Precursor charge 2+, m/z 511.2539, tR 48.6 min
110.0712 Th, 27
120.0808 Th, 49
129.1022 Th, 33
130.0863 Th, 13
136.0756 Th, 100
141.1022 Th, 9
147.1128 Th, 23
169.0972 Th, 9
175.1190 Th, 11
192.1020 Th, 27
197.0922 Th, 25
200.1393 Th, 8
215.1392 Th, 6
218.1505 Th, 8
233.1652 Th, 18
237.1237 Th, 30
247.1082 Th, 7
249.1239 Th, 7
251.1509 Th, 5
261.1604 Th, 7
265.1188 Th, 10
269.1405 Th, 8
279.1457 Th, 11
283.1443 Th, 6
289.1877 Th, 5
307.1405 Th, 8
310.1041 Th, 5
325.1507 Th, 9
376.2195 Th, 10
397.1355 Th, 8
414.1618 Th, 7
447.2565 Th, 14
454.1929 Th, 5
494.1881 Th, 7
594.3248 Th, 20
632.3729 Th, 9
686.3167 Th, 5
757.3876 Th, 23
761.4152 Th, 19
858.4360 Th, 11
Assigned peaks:
| m/z | ion |
|---|---|
| 147.1128 | y1 +K |
| 218.1505 | y2 +A |
| 289.1877 | y3 +A |
| 376.2195 | y4 +S |
| 447.2565 | y5 +A |
| 594.3248 | y6 +F |
| 757.3876 | y7 +Y |
| 858.4360 | y8 +T |
| 265.1188 | b2 +YT |
| 129.1022 | y1-18 |
| 130.0863 | y1-17 |
| 200.1393 | y2-18 |
| 247.1082 | b2-18 |
| 237.1237 | a2 |
| 120.0808 | immonium F |
| 136.0756 | immonium Y |
Sequences that fit:
#1 YTYFASAAK - 99%
Calculated monoisotopic mass: 1020.4916 Da
Error: +1.6 ppm
Explained intensity: 58%
Backbone bonds with an ion: 8 of 8
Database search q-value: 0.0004
Stretches of unproven order: none

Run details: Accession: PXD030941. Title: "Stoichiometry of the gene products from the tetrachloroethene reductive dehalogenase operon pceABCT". Organism(s): Dehalobacter restrictus. Cleavage enzyme: trypsin. The fragmentation method was HCD, and the measurements were made on Orbitrap Exploris 480.